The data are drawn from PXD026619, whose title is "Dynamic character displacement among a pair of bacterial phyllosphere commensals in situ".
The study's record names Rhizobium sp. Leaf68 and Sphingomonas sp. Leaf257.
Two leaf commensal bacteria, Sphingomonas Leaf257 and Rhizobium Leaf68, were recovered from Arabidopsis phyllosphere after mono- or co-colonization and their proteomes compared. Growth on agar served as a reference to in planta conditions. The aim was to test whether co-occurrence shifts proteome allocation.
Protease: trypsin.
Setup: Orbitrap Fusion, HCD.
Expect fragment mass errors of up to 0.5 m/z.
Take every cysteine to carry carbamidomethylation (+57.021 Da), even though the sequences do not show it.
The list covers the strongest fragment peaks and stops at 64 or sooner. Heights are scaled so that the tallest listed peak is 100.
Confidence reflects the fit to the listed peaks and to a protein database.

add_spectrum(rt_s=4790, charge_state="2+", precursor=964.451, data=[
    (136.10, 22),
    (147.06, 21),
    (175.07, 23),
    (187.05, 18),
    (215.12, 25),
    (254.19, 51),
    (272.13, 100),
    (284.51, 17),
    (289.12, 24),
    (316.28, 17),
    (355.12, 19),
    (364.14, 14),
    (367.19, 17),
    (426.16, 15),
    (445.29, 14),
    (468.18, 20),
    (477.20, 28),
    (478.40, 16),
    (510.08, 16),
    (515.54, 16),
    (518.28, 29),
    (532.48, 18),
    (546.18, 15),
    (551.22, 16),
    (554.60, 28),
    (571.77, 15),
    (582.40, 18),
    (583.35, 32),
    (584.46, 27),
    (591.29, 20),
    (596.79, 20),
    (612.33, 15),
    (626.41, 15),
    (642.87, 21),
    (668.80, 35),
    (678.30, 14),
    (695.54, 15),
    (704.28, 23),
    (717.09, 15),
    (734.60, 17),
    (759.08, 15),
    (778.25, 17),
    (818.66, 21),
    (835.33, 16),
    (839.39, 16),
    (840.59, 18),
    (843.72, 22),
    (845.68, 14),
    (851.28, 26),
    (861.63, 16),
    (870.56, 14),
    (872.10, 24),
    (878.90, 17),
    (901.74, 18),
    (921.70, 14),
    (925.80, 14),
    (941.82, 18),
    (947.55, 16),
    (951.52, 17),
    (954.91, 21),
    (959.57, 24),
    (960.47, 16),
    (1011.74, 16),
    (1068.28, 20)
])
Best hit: GITITSAATTCFWNDNR, probability 0.99
Modifications: only the fixed ones
Chemical formula: C82H126N24O28S
Calculated monoisotopic mass: 1926.8894 Da
Explained intensity: 27%
Backbone bonds with an ion: 8 of 16
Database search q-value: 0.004
Protein match: Elongation factor G (fusA, A0A147J999)
Location: 60-76
Precursor neutral mass: 1926.887 Da
Residues the ladder does not order: G1-T3, I4-S6, A8-C11, N14-D15
Peak annotations: 272.13 (b3), 254.19 (b3-H2O), 518.28 (y4), 851.28 (y6), 289.12 (y2), 704.28 (y5), 175.07 (y1), 642.87 (y10 2+), 468.18 (b5-H2O), 367.19 (b4-H2O), 626.41 (b7-H2O), 678.30 (y11 2+)